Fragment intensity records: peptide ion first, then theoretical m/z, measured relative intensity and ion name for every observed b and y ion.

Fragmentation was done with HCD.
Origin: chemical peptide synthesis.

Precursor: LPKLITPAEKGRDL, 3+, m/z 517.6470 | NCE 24
211.144; 0.25 b2
294.677; 0.06 y5++
339.239; 0.19 b3
443.243; 0.38 y8++
452.323; 0.19 b4
460.251; 0.19 y4
493.767; 0.19 y9++
550.309; 0.50 y10++
588.346; 0.12 y5
606.851; 0.87 y11++
666.455; 0.12 b6
670.898; 1.00 y12++
717.389; 0.06 y6
719.425; 0.44 y13++
885.479; 0.12 y8

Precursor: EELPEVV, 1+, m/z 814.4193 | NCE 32
118.086; 0.04 y1
217.155; 0.17 y2
259.092; 0.36 b2
346.197; 0.04 y3
372.177; 0.12 b3
443.250; 1.00 y4
469.229; 0.03 b4
556.334; 0.09 y5
598.272; 0.05 b5
697.340; 0.05 b6

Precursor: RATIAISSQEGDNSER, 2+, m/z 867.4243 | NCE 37
175.119; 0.73 y1
329.193; 0.10 b3
442.277; 0.10 b4
505.237; 1.00 y4
513.314; 0.17 b5
626.398; 0.32 b6
677.285; 0.35 y6
713.430; 0.12 b7
800.462; 0.14 b8
1057.564; 0.17 b10
1108.450; 0.34 y10
1114.585; 0.11 b11
1221.534; 0.26 y11
1229.612; 0.69 b12
1292.571; 0.34 y12
1405.655; 0.13 y13
1506.703; 0.10 y14
1577.740; 0.23 y15

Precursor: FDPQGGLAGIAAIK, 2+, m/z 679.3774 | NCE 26
147.113; 0.01 y1
263.103; 0.02 b2
402.271; 0.01 y4
488.214; 0.01 b4
548.330; 1.00 y12++
572.377; 0.02 y6
605.843; 0.03 y13++
643.414; 0.03 y7
813.519; 0.02 y9
870.541; 0.08 y10
998.599; 0.01 y11
1095.652; 0.02 y12

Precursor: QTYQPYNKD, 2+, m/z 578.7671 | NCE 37
134.045; 0.07 y1
230.114; 1.00 b2
262.140; 0.18 y2
376.183; 0.28 y3
393.177; 0.13 b3
539.246; 0.12 y4
618.288; 0.04 b5
636.299; 0.78 y5
927.421; 0.07 y7

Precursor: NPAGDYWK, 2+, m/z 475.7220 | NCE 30
147.113; 0.56 y1
212.103; 0.33 b2
283.140; 0.09 b3
333.192; 0.41 y2
418.701; 1.00 y7++
455.188; 0.03 b5
496.255; 0.47 y3
611.282; 0.11 y4
618.252; 0.02 b6
668.304; 0.78 y5
739.341; 0.81 y6
836.394; 0.14 y7

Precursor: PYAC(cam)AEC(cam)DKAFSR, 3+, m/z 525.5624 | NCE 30
175.119; 0.08 y1
261.123; 0.20 b2
262.151; 0.04 y2
332.160; 0.06 b3
409.219; 0.08 y3
442.208; 0.05 y7++
480.257; 0.18 y4
506.729; 0.04 y8++
542.248; 0.13 y9++
563.228; 0.02 b5
608.352; 0.08 y5
622.263; 0.39 y10++
657.782; 1.00 y11++
692.271; 0.04 b6
723.378; 0.07 y6
739.314; 0.61 y12++
883.409; 0.09 y7
967.328; 0.02 b8
1012.452; 0.08 y8
1083.489; 0.13 y9
1243.519; 0.03 y10

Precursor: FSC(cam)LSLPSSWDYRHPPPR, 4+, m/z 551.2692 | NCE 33
175.119; 0.07 y1
233.642; 0.03 y4++
235.108; 0.08 b2
272.172; 0.04 y2
369.224; 0.03 y3
395.138; 0.05 b3
461.754; 0.24 y7++
466.277; 0.11 y4
498.913; 0.31 y12+++
519.267; 0.06 y8++
536.607; 0.03 y13+++
603.336; 0.04 y5
612.307; 0.08 y9++
655.823; 0.21 y10++
699.339; 0.31 y11++
708.339; 0.02 b6
747.865; 1.00 y12++
804.408; 0.08 y13++
847.924; 0.25 y14++
904.466; 0.09 y15++

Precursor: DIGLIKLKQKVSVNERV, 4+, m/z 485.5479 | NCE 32
229.118; 0.10 b2
274.187; 0.02 y2
286.140; 0.03 b3
403.230; 0.02 y3
465.772; 0.03 y8++
476.628; 0.06 y12+++
514.323; 0.13 y13+++
517.273; 0.12 y4
529.801; 0.03 y9++
552.017; 0.05 y14+++
571.024; 1.00 y15+++
593.849; 0.07 y10++
608.719; 0.01 y16+++
616.341; 0.07 y5
650.391; 0.13 y11++
703.373; 0.36 y6
714.438; 0.17 y12++
770.980; 0.08 y13++
802.442; 0.13 y7
930.537; 0.03 y8
1058.595; 0.02 y9

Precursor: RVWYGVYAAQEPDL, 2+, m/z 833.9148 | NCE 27
247.129; 0.12 y2
256.177; 0.02 b2
344.182; 1.00 y3
442.256; 0.04 b3
462.740; 0.04 b7++
473.224; 0.08 y4
498.259; 0.09 b8++
533.777; 0.04 b9++
601.283; 0.02 y5
605.319; 0.03 b4
662.341; 0.08 b5
672.320; 0.02 y6
743.357; 0.01 y7
761.409; 0.16 b6
906.420; 0.02 y8
924.473; 0.12 b7
995.510; 0.16 b8
1066.547; 0.16 b9
1194.605; 0.20 b10
1323.648; 0.75 b11

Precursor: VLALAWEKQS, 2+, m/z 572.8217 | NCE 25
106.050; 0.07 y1
213.160; 1.00 b2
234.108; 0.15 y2
284.197; 0.97 b3
362.203; 0.26 y3
374.685; 0.02 y6++
397.281; 0.22 b4
431.227; 0.04 y7++
456.271; 0.01 b8++
466.745; 0.09 y8++
468.318; 0.22 b5
491.246; 0.24 y4
520.300; 0.10 b9++
523.287; 0.04 y9++
654.397; 0.10 b6
677.325; 0.63 y5
748.362; 0.83 y6
783.440; 0.11 b7
861.446; 0.39 y7
911.535; 0.10 b8
932.484; 0.97 y8
1039.594; 0.06 b9
1045.568; 0.09 y9

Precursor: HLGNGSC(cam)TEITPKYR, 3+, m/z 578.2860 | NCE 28
175.119; 0.07 y1
251.150; 0.68 b2
282.169; 0.26 y4++
283.638; 0.05 b6++
308.172; 0.02 b3
332.692; 0.19 y5++
338.182; 0.06 y2
363.653; 0.02 b7++
389.235; 0.13 y6++
414.177; 0.03 b8++
422.215; 0.03 b4
453.756; 0.04 y7++
466.277; 0.05 y3
478.698; 0.09 b9++
479.236; 0.04 b5
504.280; 0.09 y8++
535.240; 0.03 b10++
563.330; 0.99 y4
566.268; 0.20 b6
584.295; 0.07 y9++
585.764; 0.17 b11++
627.811; 0.04 y10++
656.322; 0.13 y11++
664.378; 0.71 y5
713.343; 0.08 y12++
726.299; 0.14 b7
741.854; 1.00 y13++
777.462; 0.40 y6
779.870; 0.02 b14++
798.396; 0.36 y14++
827.346; 0.10 b8
906.504; 0.18 y7
956.389; 0.39 b9
1007.552; 0.12 y8
1069.473; 0.07 b10
1167.583; 0.03 y9
1170.521; 0.04 b11

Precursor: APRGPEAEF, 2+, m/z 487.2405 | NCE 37
166.086; 0.77 y1
169.097; 0.01 b2
240.140; 0.02 b5++
304.661; 0.14 b6++
325.198; 0.11 b3
340.180; 0.04 b7++
382.220; 0.04 b4
479.272; 0.03 b5
608.315; 1.00 b6
679.352; 0.58 b7
805.384; 0.02 y7
808.395; 0.40 b8
902.437; 0.02 y8